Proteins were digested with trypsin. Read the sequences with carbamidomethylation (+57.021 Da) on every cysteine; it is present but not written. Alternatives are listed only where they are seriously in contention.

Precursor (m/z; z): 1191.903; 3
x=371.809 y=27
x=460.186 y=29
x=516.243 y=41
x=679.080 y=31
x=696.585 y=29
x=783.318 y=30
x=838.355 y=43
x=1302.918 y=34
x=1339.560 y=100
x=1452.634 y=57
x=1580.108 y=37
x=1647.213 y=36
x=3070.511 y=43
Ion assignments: 1339.560: y(11), 1452.634: y(12), 838.355: y(7), 516.243: b(5)-NH3
Suggested sequence: QSGLFIQSEVDEHPALAWLLNCQVSMGEMQR [tentative, 60%]
Precursor neutral mass: 3572.687 Da